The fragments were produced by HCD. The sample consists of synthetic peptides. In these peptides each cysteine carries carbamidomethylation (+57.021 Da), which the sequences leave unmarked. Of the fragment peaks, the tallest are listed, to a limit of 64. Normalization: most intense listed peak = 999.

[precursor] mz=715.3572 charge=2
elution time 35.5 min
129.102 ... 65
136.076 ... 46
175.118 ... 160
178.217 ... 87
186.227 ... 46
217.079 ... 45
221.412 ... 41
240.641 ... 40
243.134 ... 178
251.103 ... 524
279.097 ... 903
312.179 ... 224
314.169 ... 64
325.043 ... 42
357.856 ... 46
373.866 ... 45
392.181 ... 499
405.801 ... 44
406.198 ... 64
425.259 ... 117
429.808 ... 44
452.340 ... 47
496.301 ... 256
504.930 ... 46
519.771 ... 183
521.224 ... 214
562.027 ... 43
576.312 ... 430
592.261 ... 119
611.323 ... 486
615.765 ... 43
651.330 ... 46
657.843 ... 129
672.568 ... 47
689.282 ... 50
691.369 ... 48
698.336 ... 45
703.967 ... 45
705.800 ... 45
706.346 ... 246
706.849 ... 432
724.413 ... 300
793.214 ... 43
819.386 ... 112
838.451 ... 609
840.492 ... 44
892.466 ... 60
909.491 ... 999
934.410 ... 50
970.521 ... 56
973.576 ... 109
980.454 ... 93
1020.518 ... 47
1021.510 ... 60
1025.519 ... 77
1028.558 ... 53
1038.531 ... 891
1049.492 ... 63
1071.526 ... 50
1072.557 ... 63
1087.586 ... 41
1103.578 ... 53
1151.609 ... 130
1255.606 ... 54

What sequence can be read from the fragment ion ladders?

The neutral mass calculated from the precursor m/z 715.3572 and charge 2+ is 1428.700 Da.

y ions: C-terminus first, starting mass water plus a proton (19.018):
y1 175.118: +156.100 = R
y2 312.179: +137.061 = H
y3 425.259: +113.080 = L/I
y4 496.301: +71.042 = A
y5 611.323: +115.022 = D
y6 724.413: +113.090 = L/I
y7 838.451: +114.038 = N
y8 909.491: +71.040 = A
y9 1038.531: +129.040 = E
y10 1151.609: +113.078 = L/I
Last y -> MH+ (whole peptide): 278.10 = tentatively D + Y, or F + M, order unknown

Reading from the N-terminal end, the b series starts at a proton (1.007):
b2 279.097: +278.090 = tentatively D + Y, or F + M, or M + M(+15.99), order unknown
b3 392.181: +113.084 = L/I
b4 521.224: +129.043 = E
b5 592.261: +71.037 = A
b7 819.386: +227.125 = tentatively A + R, or L/I + N, or Q + V, order unknown
b8 934.410: +115.024 = D
b? 1255.606: +321.196 = a stretch of undetermined residues
Subtract the last b ion from the whole peptide (MH+, less water): 156.09 = R

That gives [278.090]LEANLDALHR; these steps do not settle the rest. Leu and Ile weigh the same, so both are written L.

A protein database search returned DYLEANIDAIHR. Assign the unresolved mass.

278.090: DY, 278.090 by calculation
Whole peptide: calculated 1428.700 Da, measured 1428.700.

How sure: secure, 99%
Annotated peaks: 175.118 = y1, 312.179 = y2, 425.259 = y3, 496.301 = y4, 611.323 = y5, 724.413 = y6, 838.451 = y7, 909.491 = y8, 1038.531 = y9, 519.771 = y9(2+), 1151.609 = y10, 576.312 = y10(2+), 657.843 = y11(2+), 279.097 = b2, 392.181 = b3, 521.224 = b4, 592.261 = b5, 819.386 = b7, 934.410 = b8, 1255.606 = b11, 892.466 = y8-NH3, 1020.518 = y9-H2O, 1021.510 = y9-NH3, 689.282 = b6-NH3, 251.103 = a2, 706.346 = parent-H2O(2+), 706.849 = parent-NH3(2+), 243.134 = internal-LE, 314.169 = internal-LEA, 406.198 = internal-YLE, 136.076 = immonium Y